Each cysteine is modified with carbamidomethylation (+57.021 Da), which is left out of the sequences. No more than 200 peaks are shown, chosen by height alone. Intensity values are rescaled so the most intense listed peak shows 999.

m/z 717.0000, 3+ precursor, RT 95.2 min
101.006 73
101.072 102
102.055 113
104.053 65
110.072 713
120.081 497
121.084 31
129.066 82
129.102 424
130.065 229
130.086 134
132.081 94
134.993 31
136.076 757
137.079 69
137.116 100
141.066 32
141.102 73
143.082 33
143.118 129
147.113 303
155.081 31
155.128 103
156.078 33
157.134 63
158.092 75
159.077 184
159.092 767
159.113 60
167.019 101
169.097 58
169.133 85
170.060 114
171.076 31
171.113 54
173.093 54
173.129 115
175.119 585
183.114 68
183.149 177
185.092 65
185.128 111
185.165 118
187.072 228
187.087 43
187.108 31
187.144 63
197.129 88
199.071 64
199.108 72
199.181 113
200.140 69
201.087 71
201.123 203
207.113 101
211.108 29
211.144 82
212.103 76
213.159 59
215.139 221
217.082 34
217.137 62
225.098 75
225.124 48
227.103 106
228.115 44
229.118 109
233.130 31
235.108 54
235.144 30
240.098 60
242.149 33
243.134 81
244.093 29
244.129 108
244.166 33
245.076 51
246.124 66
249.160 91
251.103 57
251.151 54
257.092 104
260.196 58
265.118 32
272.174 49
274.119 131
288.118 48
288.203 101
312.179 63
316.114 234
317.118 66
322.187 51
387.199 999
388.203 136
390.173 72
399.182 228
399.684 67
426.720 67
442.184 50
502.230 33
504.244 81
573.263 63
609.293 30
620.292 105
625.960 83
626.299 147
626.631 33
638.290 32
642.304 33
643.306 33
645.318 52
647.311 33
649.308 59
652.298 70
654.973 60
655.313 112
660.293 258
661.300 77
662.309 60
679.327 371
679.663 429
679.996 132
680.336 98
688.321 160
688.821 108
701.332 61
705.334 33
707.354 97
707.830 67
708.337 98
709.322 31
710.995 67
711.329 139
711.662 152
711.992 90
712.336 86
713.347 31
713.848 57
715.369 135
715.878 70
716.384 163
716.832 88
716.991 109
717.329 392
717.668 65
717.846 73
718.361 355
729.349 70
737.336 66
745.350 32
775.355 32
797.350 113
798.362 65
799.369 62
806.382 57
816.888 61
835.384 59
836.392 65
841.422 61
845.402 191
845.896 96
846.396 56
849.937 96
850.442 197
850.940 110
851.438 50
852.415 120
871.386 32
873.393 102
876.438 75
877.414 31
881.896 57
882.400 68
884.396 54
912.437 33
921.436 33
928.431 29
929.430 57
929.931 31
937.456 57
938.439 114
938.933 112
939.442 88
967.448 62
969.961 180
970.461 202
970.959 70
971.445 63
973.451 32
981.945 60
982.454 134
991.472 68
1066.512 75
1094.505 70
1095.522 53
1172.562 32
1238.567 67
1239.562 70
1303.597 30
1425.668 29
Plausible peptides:
  WSWGGSLHGSPSIHSADPDR	99%
Mods: none
Precursor mass error: +0.4 ppm
Matched intensity: 32%
Precursor neutral mass: 2147.978 Da
Marked peaks:
387.199	y3+
159.092	immonium W
110.072	immonium H
175.119	y1+
660.293	y6+
399.182	y7++
845.402	y17++
688.321	y13++
711.662	precursor-NH3+++ M+1
626.299	y18+++ M+1
711.329	precursor-NH3+++
388.203	y3+ M+1
982.454	y19++ M+1
274.119	b2+
938.439	y18++
797.350	y7+
938.933	y18++ M+1
655.313	y19+++ M+1
688.821	y13++ M+1
845.896	y17++ M+1
711.992	precursor-NH3+++ M+2
939.442	y18++ M+2
625.960	y18+++
661.300	y6+ M+1
158.092	y1-NH3+
390.173	y7-H2O++
1239.562	b12+
882.400	b17++ M+1
399.684	y7++ M+1
1238.567	y12+
710.995	precursor-H2O+++
246.124	a2+
836.392	y17-H2O++
573.263	y5+
816.888	y16++
662.309	y6+ M+2
654.973	y19+++
981.945	y19++
929.430	y18-H2O++
881.896	b17++
846.396	y17++ M+2
442.184	b3-H2O+
626.631	y18+++ M+2
502.230	y4+
745.350	b14++
973.451	y19-NH3++
929.931	y18-H2O++ M+1

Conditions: The sample was obtained from Homo sapiens. Recorded for this sample: material: prostate tissue, formalin-fixed paraffin-embedded; method: Super-SILAC spike-in standard, SAX fractionation, Q Exactive; extract: whole cell protein extract, FASP digest. Protein digestion was performed with trypsin. MS/MS fragmentation: HCD.